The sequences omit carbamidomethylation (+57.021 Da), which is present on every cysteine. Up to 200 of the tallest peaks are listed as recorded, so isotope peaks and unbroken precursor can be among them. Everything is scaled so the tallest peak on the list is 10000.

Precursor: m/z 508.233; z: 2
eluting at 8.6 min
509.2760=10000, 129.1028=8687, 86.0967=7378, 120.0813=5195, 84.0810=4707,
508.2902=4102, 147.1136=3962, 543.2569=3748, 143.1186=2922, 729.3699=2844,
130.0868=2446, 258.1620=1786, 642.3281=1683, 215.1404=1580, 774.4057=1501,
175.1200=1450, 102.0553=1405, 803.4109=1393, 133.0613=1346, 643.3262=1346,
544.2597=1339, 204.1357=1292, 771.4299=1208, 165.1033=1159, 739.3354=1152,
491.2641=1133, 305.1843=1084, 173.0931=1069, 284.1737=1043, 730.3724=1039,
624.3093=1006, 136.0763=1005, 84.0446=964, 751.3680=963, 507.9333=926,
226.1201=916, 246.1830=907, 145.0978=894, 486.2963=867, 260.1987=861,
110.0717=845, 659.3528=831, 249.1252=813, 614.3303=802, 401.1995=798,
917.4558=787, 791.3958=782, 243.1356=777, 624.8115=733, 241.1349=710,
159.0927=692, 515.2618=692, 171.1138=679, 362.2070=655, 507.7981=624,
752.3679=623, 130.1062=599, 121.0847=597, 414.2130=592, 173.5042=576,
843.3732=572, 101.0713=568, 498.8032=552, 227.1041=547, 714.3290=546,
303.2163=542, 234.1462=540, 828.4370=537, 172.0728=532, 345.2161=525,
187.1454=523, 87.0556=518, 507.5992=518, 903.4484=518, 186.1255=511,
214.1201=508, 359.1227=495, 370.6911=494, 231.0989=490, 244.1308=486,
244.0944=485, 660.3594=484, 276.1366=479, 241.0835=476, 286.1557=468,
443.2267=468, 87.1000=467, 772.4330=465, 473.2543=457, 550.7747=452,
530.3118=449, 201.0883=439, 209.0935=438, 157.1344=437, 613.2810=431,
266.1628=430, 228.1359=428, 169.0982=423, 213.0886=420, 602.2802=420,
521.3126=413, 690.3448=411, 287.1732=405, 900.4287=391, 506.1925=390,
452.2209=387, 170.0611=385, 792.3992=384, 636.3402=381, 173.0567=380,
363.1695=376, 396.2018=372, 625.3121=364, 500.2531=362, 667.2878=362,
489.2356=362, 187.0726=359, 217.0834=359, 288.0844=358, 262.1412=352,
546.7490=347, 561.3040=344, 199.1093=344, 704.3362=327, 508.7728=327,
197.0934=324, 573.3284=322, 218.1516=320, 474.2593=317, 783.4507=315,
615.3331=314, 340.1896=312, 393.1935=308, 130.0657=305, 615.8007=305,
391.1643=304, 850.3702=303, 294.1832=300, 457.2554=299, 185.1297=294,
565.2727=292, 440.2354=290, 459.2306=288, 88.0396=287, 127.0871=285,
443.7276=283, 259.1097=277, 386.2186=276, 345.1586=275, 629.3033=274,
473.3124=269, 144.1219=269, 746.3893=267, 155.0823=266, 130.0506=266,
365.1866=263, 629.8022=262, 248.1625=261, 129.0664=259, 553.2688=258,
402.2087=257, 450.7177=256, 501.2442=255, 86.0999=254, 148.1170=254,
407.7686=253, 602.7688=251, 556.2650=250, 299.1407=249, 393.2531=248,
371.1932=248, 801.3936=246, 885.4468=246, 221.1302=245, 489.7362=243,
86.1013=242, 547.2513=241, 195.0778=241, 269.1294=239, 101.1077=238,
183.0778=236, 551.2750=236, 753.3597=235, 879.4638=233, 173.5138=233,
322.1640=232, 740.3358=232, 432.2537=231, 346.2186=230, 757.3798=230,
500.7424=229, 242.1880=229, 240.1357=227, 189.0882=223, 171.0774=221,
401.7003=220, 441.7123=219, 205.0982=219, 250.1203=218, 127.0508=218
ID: TAETGYMSR, very likely
Modifications: none; Molecular formula: C41H66N12O16S; Intensity explained: 6%; Species: Saccharomyces cerevisiae; Neutral mass: 1014.451 Da; Order not fixed by the main ion series: T1-A2, G5-Y6, M7-S8
Assigned peaks:
84.0446: imm E-H2O
102.0553: imm E
136.0763: imm Y
145.0978: a2
155.0823: b2-H2O
173.0931: b2
175.1200: y1
393.1935: y3
613.2810: y5
714.3290: y6
843.3732: y7

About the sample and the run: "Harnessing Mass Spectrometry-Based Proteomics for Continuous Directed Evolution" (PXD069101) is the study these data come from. Biological source: Saccharomyces cerevisiae. The sample: method: nano C18 LC, Orbitrap Fusion DDA, label-free. The protein sample was treated with trypsin for digestion. The spectra were recorded with HCD fragmentation.